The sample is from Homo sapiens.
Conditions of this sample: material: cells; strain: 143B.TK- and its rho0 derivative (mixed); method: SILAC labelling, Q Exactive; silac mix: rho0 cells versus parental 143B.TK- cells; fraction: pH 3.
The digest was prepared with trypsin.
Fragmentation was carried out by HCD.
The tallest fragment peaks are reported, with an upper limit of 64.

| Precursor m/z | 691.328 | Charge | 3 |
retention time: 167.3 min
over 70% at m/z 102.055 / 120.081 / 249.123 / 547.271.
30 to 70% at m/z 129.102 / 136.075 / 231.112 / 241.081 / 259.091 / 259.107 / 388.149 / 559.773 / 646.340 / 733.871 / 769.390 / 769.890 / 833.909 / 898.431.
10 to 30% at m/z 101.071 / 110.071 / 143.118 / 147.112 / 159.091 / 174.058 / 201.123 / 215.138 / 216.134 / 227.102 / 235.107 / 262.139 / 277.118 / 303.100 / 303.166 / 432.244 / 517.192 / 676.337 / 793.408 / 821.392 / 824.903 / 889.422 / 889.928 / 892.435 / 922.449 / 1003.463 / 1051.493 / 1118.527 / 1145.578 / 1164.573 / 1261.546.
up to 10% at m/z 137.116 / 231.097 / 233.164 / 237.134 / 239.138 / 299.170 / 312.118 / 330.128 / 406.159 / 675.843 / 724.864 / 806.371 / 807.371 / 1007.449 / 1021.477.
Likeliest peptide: EFEEASSKLEEFVN(+0.98)GLDK
Chance of being right: 99%
Next best: none
Mods: deamidation on N14
Matched intensity: 76%
Backbone bonds with an ion: 13 of 17
Protein: Regulation of nuclear pre-mRNA domain-containing protein 2 (RPRD2, Q5VT52)
Residues: 242-259
Taxon: Homo sapiens
Precursor neutral mass: 2070.962 Da
Annotation:
147.112 y1
262.139 y2
432.244 y4
547.271 y5
646.340 y6
793.408 y7
922.449 y8
1051.493 y9
1164.573 y10
733.871 y13^2+
769.390 y14^2+
833.909 y15^2+
898.431 y16^2+
277.118 b2
406.159 b3
1021.477 b9
129.102 y1-H2O
724.864 y13-H2O^2+
824.903 y15-H2O^2+
889.422 y16-H2O^2+
259.107 b2-H2O
388.149 b3-H2O
517.192 b4-H2O
1003.463 b9-H2O
1261.546 b11-H2O
102.055 a1
249.123 a2
216.134 internal SK
231.097 internal EE-CO
241.081 internal EE-H2O
259.091 internal EE
303.166 internal SSK
312.118 internal EEA-H2O
330.128 internal EEA
120.081 immonium F
769.890 y14^2+ M+1
889.928 y16-H2O^2+ M+1